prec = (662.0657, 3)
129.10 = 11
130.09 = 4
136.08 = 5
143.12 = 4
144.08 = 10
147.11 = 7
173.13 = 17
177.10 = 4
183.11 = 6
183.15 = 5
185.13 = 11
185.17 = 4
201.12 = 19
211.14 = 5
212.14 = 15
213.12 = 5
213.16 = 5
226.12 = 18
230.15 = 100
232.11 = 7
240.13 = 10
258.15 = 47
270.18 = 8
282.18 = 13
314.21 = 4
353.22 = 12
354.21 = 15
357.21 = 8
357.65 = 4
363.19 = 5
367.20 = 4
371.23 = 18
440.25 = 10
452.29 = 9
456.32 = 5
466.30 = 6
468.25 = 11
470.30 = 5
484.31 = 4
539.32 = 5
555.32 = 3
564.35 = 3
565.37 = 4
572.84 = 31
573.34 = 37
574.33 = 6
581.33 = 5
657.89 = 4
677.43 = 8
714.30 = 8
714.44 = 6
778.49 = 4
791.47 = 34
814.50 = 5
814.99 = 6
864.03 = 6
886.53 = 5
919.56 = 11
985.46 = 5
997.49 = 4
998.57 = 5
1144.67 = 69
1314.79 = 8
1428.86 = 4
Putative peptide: [+57.0215]-SLVTVLGIPQKPIITGYK [0.70]
Assigned peaks:
  147.11 y1 +K
  367.20 y3 +GY
  468.25 y4 +T
  581.33 y5 +I
  791.47 y7 +PI
  919.56 y8 +K
  1144.67 y10 +PQ
  572.84 y10++
  1314.79 y12 +GI
  657.89 y12++
  714.44 y13++ +L
  814.50 y15++ +TV
  864.03 y16++ +V
  258.15 b2 +[+57.0215]-SL
  357.21 b3 +V
  129.10 y1-H2O
  130.09 y1-NH3
  240.13 b2-H2O
  440.25 b4-H2O
  539.32 b5-H2O
  230.15 a2
  173.13 int VT-CO
  183.11 int VT-H2O
  183.15 int IP-CO
  185.17 int LV-CO
  201.12 int VT
  211.14 int IP
  213.16 int LV
  226.12 int PQ
  270.18 int VLG
  314.21 int LVT
  354.21 int PQK
  371.23 int TVLG
  564.35 int PQKPI
  677.43 int PQKPII
  136.08 immonium Y

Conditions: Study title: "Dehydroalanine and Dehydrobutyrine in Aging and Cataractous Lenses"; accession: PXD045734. Species: Homo sapiens. Recorded for this sample: material: lens fiber cells; extract: urea-insoluble fraction. Proteolytic enzyme: trypsin. The spectra come from Q Exactive, and fragmentation was by HCD.